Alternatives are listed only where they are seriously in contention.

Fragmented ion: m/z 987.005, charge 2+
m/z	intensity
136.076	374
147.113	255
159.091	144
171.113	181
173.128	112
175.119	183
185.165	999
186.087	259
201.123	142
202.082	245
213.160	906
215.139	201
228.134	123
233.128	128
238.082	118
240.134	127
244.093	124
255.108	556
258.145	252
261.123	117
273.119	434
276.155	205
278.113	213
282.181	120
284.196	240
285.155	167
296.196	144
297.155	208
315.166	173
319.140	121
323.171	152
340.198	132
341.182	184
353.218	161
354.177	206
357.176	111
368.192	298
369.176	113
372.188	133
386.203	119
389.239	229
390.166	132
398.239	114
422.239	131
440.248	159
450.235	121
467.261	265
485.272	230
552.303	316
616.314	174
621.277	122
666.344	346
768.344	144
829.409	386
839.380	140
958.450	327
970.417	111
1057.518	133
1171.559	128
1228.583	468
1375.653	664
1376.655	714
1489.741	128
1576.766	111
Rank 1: IVANSIFGNVEYNYLEK, 0.99
Backbone bonds with an ion: 15 of 16; Precursor neutral mass: 1971.995 Da; Order taken from the database: I1-V2
Fragment annotation:
- y1, 147.113
- y2, 276.155
- y3, 389.239
- y4, 552.303
- y5, 666.344
- y6, 829.409
- y7, 958.450
- y8, 1057.518
- y9, 1171.559
- y10, 1228.583
- y11, 1375.653
- b2, 213.160
- b3, 284.196
- b4, 398.239
- b5, 485.272
- y2-H2O, 258.145
- b5-H2O, 467.261
- a2, 185.165
- int. VA, 171.113
- int. SI-CO, 173.128
- int. AN, 186.087
- int. SI, 201.123
- int. NS, 202.082
- int. ANS-H2O, 255.108
- int. ANS, 273.119
- int. YN, 278.113
- int. VAN, 285.155
- int. NSI-H2O, 297.155
- int. NSI, 315.166
- int. FGN, 319.140
- int. VANS, 372.188
- int. ANSI, 386.203
- imm(Y), 136.076
- y11 13C, 1376.655

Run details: Digestion protease: trypsin. The fragmentation method was HCD, and the measurements were made on Q Exactive.